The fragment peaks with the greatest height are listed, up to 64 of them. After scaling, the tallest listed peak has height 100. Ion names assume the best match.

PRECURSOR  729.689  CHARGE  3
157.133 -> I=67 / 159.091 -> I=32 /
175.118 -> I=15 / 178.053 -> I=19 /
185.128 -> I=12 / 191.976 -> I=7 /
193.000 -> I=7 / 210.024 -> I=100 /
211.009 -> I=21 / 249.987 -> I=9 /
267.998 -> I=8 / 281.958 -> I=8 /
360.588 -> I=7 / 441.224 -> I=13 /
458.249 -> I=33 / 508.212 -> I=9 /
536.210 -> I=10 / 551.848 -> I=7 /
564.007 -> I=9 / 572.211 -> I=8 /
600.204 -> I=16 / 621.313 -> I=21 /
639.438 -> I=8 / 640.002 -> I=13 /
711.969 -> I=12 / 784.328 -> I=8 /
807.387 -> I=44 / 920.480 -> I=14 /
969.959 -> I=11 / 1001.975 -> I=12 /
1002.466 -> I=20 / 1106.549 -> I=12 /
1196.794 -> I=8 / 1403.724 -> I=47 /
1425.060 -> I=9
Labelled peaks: 175.118 (y1 +R), 458.249 (y3 +PW), 621.313 (y4 +Y), 807.387 (y5 +W), 920.480 (y6 +L), 1106.549 (y7 +W), 1403.724 (y10 +PSI), 1001.975 (y15²⁺), 185.128 (b2 +AI), 784.328 (b7), 441.224 (y3-NH3), 157.133 (a2), 159.091 (imm(W))
Interpretation: AIGEM[Oxidation]EHPSIWLWYPWR
Posterior probability: 99%
Modifications: oxidation on M5
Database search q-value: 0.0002

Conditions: Species listed for the study: Leishmania tarentolae and Trypanosoma cruzi cruzi. Cryo-EM study of mitoribosomes purified from the kinetoplastid parasites Leishmania tarentolae and Trypanosoma cruzi. Proteomics of the purified mitoribosome samples identifies their protein composition. The two species are analysed separately, without a treatment comparison. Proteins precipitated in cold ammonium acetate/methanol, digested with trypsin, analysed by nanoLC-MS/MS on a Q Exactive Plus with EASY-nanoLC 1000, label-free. The protease used was trypsin.